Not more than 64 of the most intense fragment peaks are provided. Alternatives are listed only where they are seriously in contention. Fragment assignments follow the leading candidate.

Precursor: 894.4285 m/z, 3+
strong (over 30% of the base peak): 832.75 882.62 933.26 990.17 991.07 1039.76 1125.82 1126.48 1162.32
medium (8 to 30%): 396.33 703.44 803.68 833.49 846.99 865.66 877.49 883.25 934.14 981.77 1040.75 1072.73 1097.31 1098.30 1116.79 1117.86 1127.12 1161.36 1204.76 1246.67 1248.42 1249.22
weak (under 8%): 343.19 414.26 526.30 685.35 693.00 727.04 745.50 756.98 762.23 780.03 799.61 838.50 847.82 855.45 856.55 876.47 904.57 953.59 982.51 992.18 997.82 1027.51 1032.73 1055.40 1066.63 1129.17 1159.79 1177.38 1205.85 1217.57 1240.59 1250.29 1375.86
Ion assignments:
- y8, 953.59
- y9, 1066.63
- y13(2+), 762.23
- y15(2+), 846.99
- y16(2+), 904.57
- y17(2+), 933.26
- y18(2+), 990.17
- y19(2+), 1039.76
- y20(2+), 1097.31
- y21(2+), 1125.82
- y22(2+), 1161.36
- y23(2+), 1204.76
- y23(3+), 803.68
- y24(2+), 1248.42
- y24(3+), 832.75
- b8, 703.44
- y21-H2O(2+), 1116.79
- b4-H2O, 343.19
- b5-H2O, 414.26
- b8-H2O, 685.35
Plausible peptides:
  SVSSAGDVNGDGLDDLIISAYYANHK (0.99)
Modifications: none | Chemical formula: C115H177N31O43 | Calculated mass: 2680.2617 Da | Precursor mass error: +0.8 ppm | Intensity explained: 52% | Cleavages seen: 13 of 25 | Measured neutral mass: 2680.264 Da | Stretches of unproven order: S1-V2, G12-L13, D14-I17, S19-K26

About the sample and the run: Species in the dataset: Bathymodiolus thermophilus and Bathymodiolus azoricus. Digested with trypsin. Expect fragment mass errors of up to 0.5 m/z.